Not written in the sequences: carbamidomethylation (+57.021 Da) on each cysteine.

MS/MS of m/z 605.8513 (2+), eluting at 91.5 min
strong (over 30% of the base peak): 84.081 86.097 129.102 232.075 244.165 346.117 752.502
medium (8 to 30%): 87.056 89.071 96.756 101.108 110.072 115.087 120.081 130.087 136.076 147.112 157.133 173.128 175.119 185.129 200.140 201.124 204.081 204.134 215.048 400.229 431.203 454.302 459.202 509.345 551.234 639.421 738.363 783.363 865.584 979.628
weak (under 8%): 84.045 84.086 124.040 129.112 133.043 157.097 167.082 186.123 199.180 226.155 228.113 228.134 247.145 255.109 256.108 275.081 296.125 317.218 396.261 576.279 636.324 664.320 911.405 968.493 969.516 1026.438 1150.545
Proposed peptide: ACNILGKPLPK - almost certain
Modifications: only the fixed ones
Chemical formula: C54H95N15O14S
Calculated mass: 1209.6904 Da
Intensity explained: 60%
Order taken from the database: A1-C2, G6-K7, P8-L9
What each peak is: K-NH3 immonium 84.08, L/I immonium 86.10, N immonium 87.06, K immonium 101.11, y1-H2O 129.10, y1-NH3 130.09, C(cam) immonium 133.04, y1 147.11, a2 204.08, y2-H2O 226.16, b2 232.08, y2 244.17, b3 346.12, int LGKP 396.26, a4 431.20, y4 454.30, b4 459.20, y6 639.42, y7 752.50, y8 865.58, y9 979.63

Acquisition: The sample analysed here came from Trichoplax sp. H2. Sample details: material: whole animals. The proteins had been digested by trypsin. Spectra from Q Exactive, fragmentation method HCD.